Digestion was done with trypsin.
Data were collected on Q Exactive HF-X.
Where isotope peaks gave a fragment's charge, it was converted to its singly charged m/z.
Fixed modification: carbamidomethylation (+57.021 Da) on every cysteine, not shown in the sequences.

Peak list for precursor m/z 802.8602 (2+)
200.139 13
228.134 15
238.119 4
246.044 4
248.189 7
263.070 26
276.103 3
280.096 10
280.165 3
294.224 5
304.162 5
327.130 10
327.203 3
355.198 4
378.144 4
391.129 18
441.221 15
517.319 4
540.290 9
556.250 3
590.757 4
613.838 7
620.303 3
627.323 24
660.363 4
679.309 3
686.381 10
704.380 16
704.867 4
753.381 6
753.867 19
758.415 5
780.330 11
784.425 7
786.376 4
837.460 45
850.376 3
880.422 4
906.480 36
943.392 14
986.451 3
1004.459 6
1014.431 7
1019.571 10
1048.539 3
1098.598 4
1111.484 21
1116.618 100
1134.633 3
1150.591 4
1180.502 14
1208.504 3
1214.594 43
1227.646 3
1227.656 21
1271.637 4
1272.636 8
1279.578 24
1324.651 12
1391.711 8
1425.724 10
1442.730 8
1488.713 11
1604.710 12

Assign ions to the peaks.
b2 = 263.07, internal-M[Oxidation]Q = 276.10, y2 = 304.16, b3-CH4SO = 327.13, internal-PLS[Phospho] = 378.14, b3 = 391.13, y3 = 441.22, y4 = 540.29, y5 = 627.32, precursor-H3PO4²⁺ = 753.87, y7 = 837.46, b8-H3PO4 = 880.42, y8-H3PO4 = 906.48, y8-H2O = 986.45, y8 = 1004.46, y9-H3PO4 = 1019.57, y10-H3PO4 = 1116.62, y10 = 1214.59, y11-H2O = 1324.65, y12-H3PO4 = 1391.71, precursor = 1604.71

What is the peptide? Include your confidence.
DM[Oxidation]QPLS[Phospho]PISVHER
ID confidence: firm, 99%

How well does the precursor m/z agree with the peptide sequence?
Expected m/z 802.8606; deviation -0.4 ppm.